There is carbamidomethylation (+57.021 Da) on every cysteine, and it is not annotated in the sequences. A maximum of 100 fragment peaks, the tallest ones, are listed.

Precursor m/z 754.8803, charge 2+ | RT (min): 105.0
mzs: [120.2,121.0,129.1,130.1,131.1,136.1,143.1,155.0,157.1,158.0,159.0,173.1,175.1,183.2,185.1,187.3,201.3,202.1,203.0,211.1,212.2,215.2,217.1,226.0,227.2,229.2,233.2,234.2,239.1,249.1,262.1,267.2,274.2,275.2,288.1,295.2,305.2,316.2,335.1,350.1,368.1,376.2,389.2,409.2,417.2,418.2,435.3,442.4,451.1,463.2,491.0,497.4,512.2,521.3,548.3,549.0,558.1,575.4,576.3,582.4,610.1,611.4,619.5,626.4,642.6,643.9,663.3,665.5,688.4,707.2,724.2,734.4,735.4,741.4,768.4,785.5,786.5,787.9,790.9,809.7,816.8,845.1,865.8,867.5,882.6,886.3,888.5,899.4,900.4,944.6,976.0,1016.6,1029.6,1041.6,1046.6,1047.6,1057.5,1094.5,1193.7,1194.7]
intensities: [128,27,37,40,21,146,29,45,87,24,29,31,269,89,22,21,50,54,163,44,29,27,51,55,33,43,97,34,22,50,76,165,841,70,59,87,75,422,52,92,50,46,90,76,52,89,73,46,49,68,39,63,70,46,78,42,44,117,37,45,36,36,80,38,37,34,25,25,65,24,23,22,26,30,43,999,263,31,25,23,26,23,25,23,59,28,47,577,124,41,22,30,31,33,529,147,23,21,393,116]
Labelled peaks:
274.2,y2 +VR
389.2,y3 +D
575.4,y4 +W
688.4,y5 +I
785.5,y6 +P
899.4,y7 +N
1046.6,y8 +F
1193.7,y9 +F
203.0,b2 +SD
316.2,b3 +I
463.2,b4 +F
157.1,y1-H2O
768.4,y6-NH3
1029.6,y8-NH3
185.1,b2-H2O
707.2,b6-NH3
288.1,a3
435.3,a4
582.4,a5
175.1,a2 or y1
120.2,immonium F
576.3,y4 isotope
786.5,y6 isotope
900.4,y7 isotope
1047.6,y8 isotope
1194.7,y9 isotope
Call: SDIFFNPIWDVR, 0.99
Modifications: none; Formula: C72H101N17O19; Calculated mass: 1507.7460 Da; Error: +0.1 ppm; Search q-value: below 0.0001; Source protein: 4-hydroxy-2-oxovalerate aldolase 2 (bphI-2, A0R4S6); Protein positions: 2-13; Taxon: Mycolicibacterium smegmatis; Observed mass: 1507.746 Da; Order not fixed by the main ion series: S1-D2, V11-R12

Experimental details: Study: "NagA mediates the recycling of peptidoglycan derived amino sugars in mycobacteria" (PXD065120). Biological source: Mycolicibacterium smegmatis. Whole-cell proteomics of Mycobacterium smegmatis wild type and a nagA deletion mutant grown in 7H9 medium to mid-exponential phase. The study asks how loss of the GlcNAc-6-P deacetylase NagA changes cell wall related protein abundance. Recorded for this sample: material: whole cells; medium: Middlebrook 7H9; time: mid-exponential phase (OD600 0.8); genotype: wild type. Proteins were cut into peptides with trypsin. Instrument for these spectra: Orbitrap Fusion. Fragment masses are of low resolution, good to about 0.5 m/z.